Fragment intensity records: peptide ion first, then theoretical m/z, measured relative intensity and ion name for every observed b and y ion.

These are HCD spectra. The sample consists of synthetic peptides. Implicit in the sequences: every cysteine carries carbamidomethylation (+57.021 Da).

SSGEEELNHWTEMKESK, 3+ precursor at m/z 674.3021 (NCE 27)
147.113 (84) = y1
175.071 (443) = b2
232.093 (38) = b3
234.145 (212) = y2
361.135 (86) = b4
363.187 (74) = y3
491.282 (60) = y4
519.750 (20) = y8++
588.279 (64) = y9++
622.323 (81) = y5
645.301 (293) = y10++
701.843 (129) = y11++
751.365 (60) = y6
766.364 (185) = y12++
830.885 (388) = y13++
852.413 (103) = y7
895.407 (182) = y14++
923.917 (999) = y15++
967.433 (162) = y16++
1038.492 (90) = y8
1175.551 (35) = y9

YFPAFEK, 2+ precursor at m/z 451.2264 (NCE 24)
147.113 (15) = y1
276.155 (17) = y2
296.160 (240) = y5++
311.139 (157) = b2
369.695 (11) = y6++
423.224 (43) = y3
494.261 (30) = y4
591.314 (999) = y5
738.382 (38) = y6

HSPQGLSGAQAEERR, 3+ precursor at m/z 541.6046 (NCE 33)
166.114 (44) = y2++
175.119 (35) = y1
225.098 (343) = b2
230.635 (16) = y3++
330.675 (2) = y5++
331.220 (23) = y2
394.704 (4) = y6++
430.223 (3) = y7++
450.210 (4) = b4
458.733 (8) = y8++
460.263 (16) = y3
482.236 (1) = b10++
502.249 (21) = y9++
507.231 (6) = b5
558.791 (12) = y10++
587.302 (79) = y11++
589.305 (4) = y4
620.315 (3) = b6
651.331 (63) = y12++
660.342 (7) = y5
699.858 (999) = y13++
707.347 (2) = b7
724.847 (8) = b14++
743.374 (250) = y14++
764.369 (4) = b8
788.401 (3) = y6
835.406 (4) = b9
916.460 (4) = y8
963.464 (2) = b10
1003.492 (6) = y9
1163.544 (2) = b12
1173.597 (4) = y11
1292.587 (4) = b13

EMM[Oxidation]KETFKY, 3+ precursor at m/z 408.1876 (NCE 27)
182.081 (999) = y1
229.126 (68) = y3++
279.650 (94) = y4++
310.176 (648) = y2
408.219 (598) = y6++
457.245 (529) = y3
481.736 (663) = y7++
521.241 (42) = b8++
547.256 (165) = y8++
558.292 (565) = y4
665.263 (58) = b5
687.335 (190) = y5
815.430 (51) = y6

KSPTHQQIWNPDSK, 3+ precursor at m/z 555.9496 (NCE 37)
147.113 (404) = y1
157.097 (42) = b3++
216.134 (269) = b2
234.145 (999) = y2
276.150 (43) = b5++
340.180 (92) = b6++
349.172 (127) = y3
404.209 (146) = b7++
430.219 (14) = y7++
446.225 (997) = y4
460.751 (51) = b8++
494.248 (16) = y8++
551.294 (132) = b5
553.791 (32) = b9++
560.267 (327) = y5
610.812 (60) = b10++
626.807 (117) = y10++
677.331 (53) = y11++
716.852 (17) = b12++
725.857 (70) = y12++
746.347 (313) = y6
760.368 (13) = b13++
769.373 (78) = y13++
807.411 (92) = b7
859.431 (147) = y7
920.495 (51) = b8
987.489 (94) = y8
1106.574 (16) = b9
1115.548 (50) = y9
1220.617 (13) = b10
1252.607 (24) = y10

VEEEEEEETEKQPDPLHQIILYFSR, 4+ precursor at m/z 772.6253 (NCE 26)
175.119 (21) = y1
229.118 (687) = b2
262.151 (14) = y2
358.161 (82) = b3
409.219 (32) = y3
487.203 (36) = b4
533.628 (19) = y13+++
572.283 (68) = y4
588.830 (143) = y9++
616.246 (16) = b5
619.012 (12) = y15+++
645.372 (7) = y10++
662.027 (7) = y16+++
685.367 (82) = y5
693.898 (443) = y11++
695.709 (28) = y17+++
726.322 (17) = b18+++
738.723 (32) = y18+++
745.312 (25) = b12++
751.412 (14) = y12++
764.017 (9) = b19+++
781.737 (49) = y19+++
798.451 (124) = y6
799.938 (250) = y13++
824.752 (111) = y20+++
851.352 (9) = b14++
863.967 (14) = y14++
867.766 (218) = y21+++
910.780 (222) = y22+++
911.535 (94) = y7
928.015 (39) = y15++
942.783 (33) = b23+++
953.794 (999) = y23+++
992.536 (24) = y16++
996.808 (321) = y24+++
1039.594 (100) = y8
1043.060 (50) = y17++
1107.581 (35) = y18++
1172.103 (27) = y19++
1176.652 (33) = y9
1233.464 (9) = b10
1236.624 (10) = y20++
1301.145 (14) = y21++
1365.667 (9) = y22++
1386.789 (16) = y11
1598.869 (9) = y13

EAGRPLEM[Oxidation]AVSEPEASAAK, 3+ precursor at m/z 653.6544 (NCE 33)
147.113 (315) = y1
201.087 (215) = b2
218.150 (61) = y2
289.187 (62) = y3
337.179 (415) = y7++
376.219 (147) = y4
447.256 (213) = y5
450.716 (298) = b8++
486.234 (309) = b9++
576.299 (50) = y6
624.346 (51) = b6
673.352 (987) = y7
724.851 (45) = y14++
753.389 (215) = b7
871.407 (819) = b17++
889.426 (999) = y9
971.461 (320) = b9
988.495 (121) = y10
1059.532 (59) = y11

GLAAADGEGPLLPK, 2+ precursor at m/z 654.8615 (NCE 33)
147.113 (245) = y1
171.113 (651) = b2
242.150 (904) = b3
244.166 (999) = y2
313.187 (292) = b4
357.250 (153) = y3
384.224 (73) = b5
498.772 (16) = y10++
499.251 (20) = b6
534.290 (19) = y11++
624.408 (252) = y6
810.472 (285) = y8
925.499 (362) = y9
952.473 (32) = b11
996.536 (342) = y10
1065.557 (35) = b12
1067.573 (185) = y11
1138.610 (86) = y12

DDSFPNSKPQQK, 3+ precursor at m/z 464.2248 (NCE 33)
147.113 (70) = y1
231.061 (243) = b2
250.645 (10) = y4++
275.171 (41) = y2
314.692 (3) = y5++
318.093 (53) = b3
358.208 (12) = y6++
403.230 (12) = y3
415.230 (91) = y7++
463.756 (999) = y8++
500.283 (375) = y4
537.291 (95) = y9++
580.807 (33) = y10++
628.378 (40) = y5
638.320 (16) = y11++
715.410 (113) = y6
829.453 (108) = y7
926.505 (128) = y8

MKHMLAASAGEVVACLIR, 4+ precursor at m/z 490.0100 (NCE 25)
175.119 (47) = y1
281.163 (97) = y4++
288.203 (107) = y2
316.681 (118) = y5++
366.215 (126) = y6++
401.287 (184) = y3
435.720 (20) = b8++
471.238 (59) = b9++
499.749 (115) = b10++
561.318 (514) = y4
564.270 (999) = b11++
613.805 (959) = b12++
632.355 (999) = y5
641.326 (39) = b5
663.339 (216) = b13++
698.857 (75) = b14++
731.423 (326) = y6
941.470 (16) = b9
998.491 (20) = b10
1127.534 (131) = b11
1226.602 (17) = b12

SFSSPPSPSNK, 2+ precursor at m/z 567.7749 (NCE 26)
147.113 (15) = y1
235.108 (464) = b2
261.156 (10) = y2
315.166 (4) = y6++
322.140 (126) = b3
348.188 (9) = y3
363.693 (396) = y7++
407.209 (45) = y8++
409.172 (63) = b4
445.241 (121) = y4
450.725 (27) = y9++
506.225 (17) = b5
524.259 (10) = y10++
532.273 (26) = y5
603.277 (4) = b6
629.325 (185) = y6
690.309 (32) = b7
726.378 (999) = y7
813.410 (226) = y8
900.442 (609) = y9
988.437 (8) = b10

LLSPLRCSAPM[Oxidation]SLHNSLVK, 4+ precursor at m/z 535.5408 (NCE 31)
147.113 (264) = y1
227.175 (233) = b2
246.181 (74) = y2
314.207 (29) = b3
349.203 (41) = y6++
405.745 (28) = y7++
522.779 (28) = y9++
527.274 (21) = b14+++
560.340 (44) = y5
571.305 (258) = y10++
576.968 (21) = y15+++
594.299 (76) = b16+++
609.319 (379) = y16+++
638.329 (999) = y17+++
676.024 (113) = y18+++
697.399 (146) = y6
730.355 (28) = y13++
808.406 (36) = y14++
897.515 (55) = y8
913.474 (46) = y16++
1044.551 (21) = y9
1141.603 (25) = y10

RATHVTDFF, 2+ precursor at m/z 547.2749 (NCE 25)
166.086 (115) = y1
228.146 (9) = b2
233.630 (14) = b4++
283.164 (44) = b5++
313.155 (196) = y2
329.193 (17) = b3
333.688 (104) = b6++
391.201 (999) = b7++
428.182 (17) = y3
464.735 (550) = b8++
466.252 (113) = b4
529.229 (47) = y4
565.320 (267) = b5
628.298 (17) = y5
666.368 (103) = b6
765.357 (15) = y6
781.395 (250) = b7
928.464 (73) = b8